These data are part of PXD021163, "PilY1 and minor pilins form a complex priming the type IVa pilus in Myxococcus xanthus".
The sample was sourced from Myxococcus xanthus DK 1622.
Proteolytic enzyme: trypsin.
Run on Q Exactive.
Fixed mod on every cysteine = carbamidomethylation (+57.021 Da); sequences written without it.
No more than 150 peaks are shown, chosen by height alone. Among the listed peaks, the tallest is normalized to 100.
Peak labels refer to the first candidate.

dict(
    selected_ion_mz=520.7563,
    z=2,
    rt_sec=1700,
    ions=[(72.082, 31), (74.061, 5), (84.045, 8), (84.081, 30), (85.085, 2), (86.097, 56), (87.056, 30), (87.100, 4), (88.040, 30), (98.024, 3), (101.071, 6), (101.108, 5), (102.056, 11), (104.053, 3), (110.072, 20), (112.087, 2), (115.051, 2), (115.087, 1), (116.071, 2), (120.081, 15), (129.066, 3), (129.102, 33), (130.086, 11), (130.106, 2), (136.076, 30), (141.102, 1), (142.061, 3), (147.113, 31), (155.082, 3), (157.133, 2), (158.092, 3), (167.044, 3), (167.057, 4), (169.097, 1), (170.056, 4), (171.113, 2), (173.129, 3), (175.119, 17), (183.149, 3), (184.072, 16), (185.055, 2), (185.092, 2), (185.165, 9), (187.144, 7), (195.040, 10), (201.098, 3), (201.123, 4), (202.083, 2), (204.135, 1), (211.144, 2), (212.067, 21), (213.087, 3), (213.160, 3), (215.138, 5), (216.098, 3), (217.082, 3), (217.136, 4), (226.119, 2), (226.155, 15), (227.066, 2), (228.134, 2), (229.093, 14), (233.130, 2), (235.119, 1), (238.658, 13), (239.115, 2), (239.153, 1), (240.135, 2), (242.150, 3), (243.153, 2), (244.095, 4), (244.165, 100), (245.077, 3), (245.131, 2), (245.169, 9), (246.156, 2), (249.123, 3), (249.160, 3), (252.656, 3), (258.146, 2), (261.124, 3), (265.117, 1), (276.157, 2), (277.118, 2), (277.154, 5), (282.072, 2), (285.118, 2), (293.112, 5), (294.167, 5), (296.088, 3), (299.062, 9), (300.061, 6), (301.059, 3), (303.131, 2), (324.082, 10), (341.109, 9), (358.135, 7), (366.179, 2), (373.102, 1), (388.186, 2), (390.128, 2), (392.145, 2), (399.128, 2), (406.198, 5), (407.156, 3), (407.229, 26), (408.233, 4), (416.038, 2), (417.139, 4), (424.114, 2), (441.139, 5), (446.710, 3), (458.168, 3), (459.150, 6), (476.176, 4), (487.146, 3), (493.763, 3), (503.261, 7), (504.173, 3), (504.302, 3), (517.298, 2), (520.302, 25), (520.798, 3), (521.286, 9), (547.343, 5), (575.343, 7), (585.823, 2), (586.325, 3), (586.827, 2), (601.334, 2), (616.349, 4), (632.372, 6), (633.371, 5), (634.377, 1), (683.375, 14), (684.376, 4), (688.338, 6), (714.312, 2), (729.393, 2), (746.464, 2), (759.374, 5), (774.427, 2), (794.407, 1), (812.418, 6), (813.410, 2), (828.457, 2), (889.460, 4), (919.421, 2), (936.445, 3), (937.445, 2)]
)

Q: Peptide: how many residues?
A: A total of 8 residues.

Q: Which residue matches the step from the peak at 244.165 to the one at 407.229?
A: Observed difference: 163.064. Matching residue: tyrosine (Y). Residue mass: 163.063.

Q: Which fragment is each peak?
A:
147.113 → y1+
244.165 → y2+
407.229 → y3+
683.375 → y5+
812.418 → y6+
229.093 → b2+
358.135 → b3+
129.102 → y1-H2O+
130.086 → y1-NH3+
226.155 → y2-H2O+
794.407 → y6-H2O+
212.067 → b2-NH3+
341.109 → b3-NH3+
504.173 → b4-NH3+
87.056 → a1+
201.098 → a2+
233.130 → internal-YP-CO
249.160 → internal-YL-CO
261.124 → internal-YP
265.117 → internal-EY-CO
277.154 → internal-YL
293.112 → internal-EY
388.186 → internal-EYL-H2O
406.198 → internal-EYL
407.156 → internal-NEY
84.045 → imm(E-H2O)
84.081 → imm(K-NH3)
86.097 → imm(L/I)
101.108 → imm(K)
102.056 → imm(E)
136.076 → imm(Y)
85.085 → imm(K-NH3) isotope
87.100 → imm(L/I) isotope
130.106 → y1-H2O+ isotope
245.169 → y2+ isotope
408.233 → y3+ isotope
684.376 → y5+ isotope

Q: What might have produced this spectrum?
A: NNEYLYPK
Estimated confidence: 99%

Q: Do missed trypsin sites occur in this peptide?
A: Zero missed sites.

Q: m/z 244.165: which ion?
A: You are looking at y2+ at m/z 244.165, which corresponds to the last 2 residues (PK), charge 1+.